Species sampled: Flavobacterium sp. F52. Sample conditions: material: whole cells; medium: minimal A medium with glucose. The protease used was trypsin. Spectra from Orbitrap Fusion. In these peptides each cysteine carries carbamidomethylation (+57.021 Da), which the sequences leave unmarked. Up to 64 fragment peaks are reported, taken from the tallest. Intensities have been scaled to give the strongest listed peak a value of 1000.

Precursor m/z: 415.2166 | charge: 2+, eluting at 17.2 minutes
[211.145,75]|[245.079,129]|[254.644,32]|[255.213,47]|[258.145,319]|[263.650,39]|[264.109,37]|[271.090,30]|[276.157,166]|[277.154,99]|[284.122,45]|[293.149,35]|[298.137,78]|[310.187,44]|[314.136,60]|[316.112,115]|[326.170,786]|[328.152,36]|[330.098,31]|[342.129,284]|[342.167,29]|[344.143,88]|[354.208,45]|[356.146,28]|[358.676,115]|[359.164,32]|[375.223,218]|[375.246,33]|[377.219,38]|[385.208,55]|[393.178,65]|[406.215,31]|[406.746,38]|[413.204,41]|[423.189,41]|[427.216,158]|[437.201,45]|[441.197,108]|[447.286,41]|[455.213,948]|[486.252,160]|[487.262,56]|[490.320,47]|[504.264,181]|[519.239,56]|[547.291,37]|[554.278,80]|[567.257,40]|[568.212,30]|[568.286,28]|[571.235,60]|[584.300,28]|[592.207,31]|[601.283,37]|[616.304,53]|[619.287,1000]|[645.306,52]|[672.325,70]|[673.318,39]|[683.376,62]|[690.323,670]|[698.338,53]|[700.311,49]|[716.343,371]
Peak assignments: y3 +LDK 375.223, y5 +ED 619.287, y6 +P 716.343, y6++ 358.676, b2 +LP 211.145, b4 +ED 455.213, y5-H2O 601.283, y6-H2O 698.338, b4-H2O 437.201, a4 427.216, precursor-H2O++ 406.215, internal PED 342.129, internal DLD 344.143
Best match: LPEDLDK - 0.75; else LPDELDK - 0.10
Two adjacent residues could be the other way round.